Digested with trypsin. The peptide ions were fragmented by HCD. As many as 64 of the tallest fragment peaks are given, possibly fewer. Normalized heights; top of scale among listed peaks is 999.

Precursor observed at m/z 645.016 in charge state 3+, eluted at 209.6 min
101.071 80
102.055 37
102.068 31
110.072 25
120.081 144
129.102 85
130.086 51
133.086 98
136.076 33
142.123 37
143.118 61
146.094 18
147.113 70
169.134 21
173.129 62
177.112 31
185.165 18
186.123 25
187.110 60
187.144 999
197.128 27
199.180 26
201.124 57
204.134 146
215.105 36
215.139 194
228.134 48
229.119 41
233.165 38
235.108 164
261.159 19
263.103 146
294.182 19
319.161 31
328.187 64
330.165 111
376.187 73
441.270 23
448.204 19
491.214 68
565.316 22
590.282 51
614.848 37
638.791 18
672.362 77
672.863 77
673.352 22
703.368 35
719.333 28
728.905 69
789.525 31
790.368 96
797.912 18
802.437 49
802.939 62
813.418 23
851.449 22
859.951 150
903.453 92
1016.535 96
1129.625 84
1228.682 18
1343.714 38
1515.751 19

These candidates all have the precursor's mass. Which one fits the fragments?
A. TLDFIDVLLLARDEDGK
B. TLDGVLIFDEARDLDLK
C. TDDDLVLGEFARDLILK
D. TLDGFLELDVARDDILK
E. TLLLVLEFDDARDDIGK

A
b and y ions with a match: 19 for A, 5 for B, 2 for C, 6 for D and 5 for E.

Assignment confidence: 0.99
Marked peaks:
* 147.113 = y1
* 204.134 = y2
* 319.161 = y3
* 448.204 = y4
* 719.333 = y6
* 790.368 = y7
* 903.453 = y8
* 1016.535 = y9
* 1129.625 = y10
* 565.316 = y10++
* 1228.682 = y11
* 614.848 = y11++
* 1343.714 = y12
* 672.362 = y12++
* 728.905 = y13++
* 802.437 = y14++
* 859.951 = y15++
* 215.139 = b2
* 330.165 = b3
* 129.102 = y1-H2O
* 130.086 = y1-NH3
* 186.123 = y2-H2O
* 187.110 = y2-NH3
* 197.128 = b2-H2O
* 187.144 = a2
* 201.124 = LD-CO internal
* 229.119 = LD internal
* 233.165 = FI-CO internal
* 235.108 = DF-CO internal
* 261.159 = FI internal
* 263.103 = DF internal
* 328.187 = IDV internal
* 376.187 = LDF internal
* 441.270 = IDVL internal
* 491.214 = DFID internal
* 102.055 = Imm-E
* 120.081 = Imm-F
* 672.863 = y12++ M+1
* 802.939 = y14++ M+1